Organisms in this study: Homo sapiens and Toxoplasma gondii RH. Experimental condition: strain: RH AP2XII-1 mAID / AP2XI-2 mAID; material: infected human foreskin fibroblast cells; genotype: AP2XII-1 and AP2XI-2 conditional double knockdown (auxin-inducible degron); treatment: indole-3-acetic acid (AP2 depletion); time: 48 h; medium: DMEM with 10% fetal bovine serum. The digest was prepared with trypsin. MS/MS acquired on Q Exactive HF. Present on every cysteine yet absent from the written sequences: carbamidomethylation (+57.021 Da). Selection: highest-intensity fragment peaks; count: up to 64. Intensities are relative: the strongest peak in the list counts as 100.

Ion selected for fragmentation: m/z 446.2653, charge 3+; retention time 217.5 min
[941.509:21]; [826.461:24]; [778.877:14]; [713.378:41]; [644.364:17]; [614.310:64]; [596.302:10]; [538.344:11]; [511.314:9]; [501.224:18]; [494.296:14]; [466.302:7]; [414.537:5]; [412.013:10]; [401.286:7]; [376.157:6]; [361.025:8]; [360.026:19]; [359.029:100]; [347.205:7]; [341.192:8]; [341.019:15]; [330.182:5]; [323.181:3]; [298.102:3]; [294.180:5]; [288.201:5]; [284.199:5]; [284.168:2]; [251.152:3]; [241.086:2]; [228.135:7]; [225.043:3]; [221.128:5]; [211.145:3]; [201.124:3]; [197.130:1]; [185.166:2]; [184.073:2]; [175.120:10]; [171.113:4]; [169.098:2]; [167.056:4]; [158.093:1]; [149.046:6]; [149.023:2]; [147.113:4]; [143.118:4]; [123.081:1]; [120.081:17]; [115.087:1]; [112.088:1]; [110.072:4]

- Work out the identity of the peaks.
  [(110.072, "immonium H"), (143.118, "a2"), (147.113, "y1"), (171.113, "b2"), (284.168, "y2"), (284.199, "b3"), (323.181, "y3-H2O"), (341.192, "y3"), (494.296, "b5-NH3"), (501.224, "y4"), (614.310, "y5"), (713.378, "y6"), (826.461, "y7")]

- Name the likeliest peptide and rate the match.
  - LGLLNIVLCGHK | secure